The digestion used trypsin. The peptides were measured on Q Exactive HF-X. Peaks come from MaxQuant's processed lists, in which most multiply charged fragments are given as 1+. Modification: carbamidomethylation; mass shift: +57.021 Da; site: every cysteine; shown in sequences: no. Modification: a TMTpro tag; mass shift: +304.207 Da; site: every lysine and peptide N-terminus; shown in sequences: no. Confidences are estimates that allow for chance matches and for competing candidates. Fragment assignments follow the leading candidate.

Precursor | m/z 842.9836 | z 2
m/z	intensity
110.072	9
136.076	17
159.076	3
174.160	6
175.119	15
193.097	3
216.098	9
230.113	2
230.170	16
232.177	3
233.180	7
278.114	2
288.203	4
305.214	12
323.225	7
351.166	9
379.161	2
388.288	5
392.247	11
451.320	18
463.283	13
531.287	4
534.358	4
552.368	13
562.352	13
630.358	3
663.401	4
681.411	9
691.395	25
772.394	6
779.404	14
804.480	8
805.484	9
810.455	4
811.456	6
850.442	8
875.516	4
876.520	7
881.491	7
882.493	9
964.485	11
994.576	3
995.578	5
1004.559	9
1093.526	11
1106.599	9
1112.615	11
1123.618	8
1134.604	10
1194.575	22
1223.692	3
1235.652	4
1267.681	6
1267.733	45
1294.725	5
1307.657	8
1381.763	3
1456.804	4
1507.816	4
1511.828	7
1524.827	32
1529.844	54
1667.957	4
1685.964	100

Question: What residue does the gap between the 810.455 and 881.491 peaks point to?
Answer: They sit 71.036 apart, and that matches alanine (A) (residue mass 71.037).

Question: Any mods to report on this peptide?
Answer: None to report.

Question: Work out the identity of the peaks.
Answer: 451.320 y(1), 552.368 y(2), 681.411 y(3), 810.455 y(4), 881.491 y(5), 994.576 y(6), 1123.618 y(7), 392.247 b(1), 463.283 b(2), 562.352 b(3), 691.395 b(4), 804.480 b(5), 875.516 b(6), 1004.559 b(7), 663.401 y(3)-H2O, 1106.599 y(7)-NH3, 534.358 a(3), 305.214 whole tag

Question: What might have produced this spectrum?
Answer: {"SAVEIAEETK": "99%"}

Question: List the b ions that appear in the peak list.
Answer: b1, b2, b3, b4, b5, b6 and b7.

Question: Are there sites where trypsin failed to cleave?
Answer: Count: 0.

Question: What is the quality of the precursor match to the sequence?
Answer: The m/z calculates to 842.9843, so the error is -0.8 ppm.